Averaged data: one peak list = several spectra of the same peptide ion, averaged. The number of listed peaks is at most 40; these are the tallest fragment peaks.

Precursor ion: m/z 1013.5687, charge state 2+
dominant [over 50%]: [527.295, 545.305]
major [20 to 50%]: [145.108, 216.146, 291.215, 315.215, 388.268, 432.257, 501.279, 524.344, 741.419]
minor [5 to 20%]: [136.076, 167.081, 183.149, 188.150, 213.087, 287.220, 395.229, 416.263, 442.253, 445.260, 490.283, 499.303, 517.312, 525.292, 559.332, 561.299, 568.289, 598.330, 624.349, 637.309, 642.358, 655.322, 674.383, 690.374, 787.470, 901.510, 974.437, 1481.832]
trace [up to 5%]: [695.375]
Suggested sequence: [+144.1021]-AVETPPLSSVNLLEGLSR (0.98)
Modifications: an iTRAQ 4-plex tag on the N-terminus
Calculated mass: 2025.1228 Da
Bonds covered: 9 of 17
Residues the ladder does not order: E3-T4, P6-V10, G15-R18
Peak identities: 527.295 -> b4-H2O, 545.305 -> b4, 432.257 -> y4, 741.419 -> y14++, 216.146 -> b1, 315.215 -> b2, 145.108 -> tag ion, 416.263 -> a3, 561.299 -> y5, 674.383 -> y6, 901.510 -> y8, 517.312 -> a4, 188.150 -> a1, 287.220 -> a2, 1481.832 -> y14, 642.358 -> b5, 787.470 -> y7, 395.229 -> PPLS internal, 624.349 -> b5-H2O

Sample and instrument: Species of origin: Plasmodium falciparum. Tandem mass spectra were obtained by HCD.